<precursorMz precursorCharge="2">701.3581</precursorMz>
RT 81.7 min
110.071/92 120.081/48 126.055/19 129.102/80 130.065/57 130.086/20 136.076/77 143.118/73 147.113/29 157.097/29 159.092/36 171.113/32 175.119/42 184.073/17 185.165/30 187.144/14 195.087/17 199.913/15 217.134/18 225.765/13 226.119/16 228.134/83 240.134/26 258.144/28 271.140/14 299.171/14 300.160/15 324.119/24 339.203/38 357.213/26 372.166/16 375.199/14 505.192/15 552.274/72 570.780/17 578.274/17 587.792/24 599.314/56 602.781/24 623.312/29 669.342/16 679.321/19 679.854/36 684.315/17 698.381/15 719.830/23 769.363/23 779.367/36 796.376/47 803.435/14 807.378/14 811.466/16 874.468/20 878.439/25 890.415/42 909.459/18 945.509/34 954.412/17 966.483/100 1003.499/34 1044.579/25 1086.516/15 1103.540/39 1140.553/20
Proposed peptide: [Carbamyl]-IAAHGITC[Carbamidomethyl]FVNR (strong, 85%)
Modified residues: carbamylation on the N-terminus and carbamidomethylation on C8
Elemental formula: C60H96N20O17S
Monoisotopic mass: 1400.6983 Da
Mass error: +2.4 ppm
Matched intensity: 37%
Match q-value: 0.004
Source protein: CCT-beta (A0A0F7STE9)
Organism: Phaffia rhodozyma
Observed mass: 1400.702 Da
Fragment ions:
- 110.071: imm. H
- 120.081: imm. F
- 129.102: a_1
- 157.097: b_1
- 175.119: y_1
- 228.134: b_2
- 299.171: b_3
- 552.274: y_9 2+
- 587.792: y_10 2+
- 623.312: y_11 2+
- 796.376: y_6
- 909.459: y_7
- 966.483: y_8
- 1086.516: y_9-NH3
- 1103.540: y_9

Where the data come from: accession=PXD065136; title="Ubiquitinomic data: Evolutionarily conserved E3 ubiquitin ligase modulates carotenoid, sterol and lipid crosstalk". The biological source of the sample is Phaffia rhodozyma. Experimental condition: strain: CBS 6938; material: cells; time: 12 h culture; extract: K-ε-GG ubiquitin remnant peptide enrichment. The proteins were cleaved with trypsin. The measurements used Q Exactive HF-X as the mass spectrometer and HCD for fragmentation.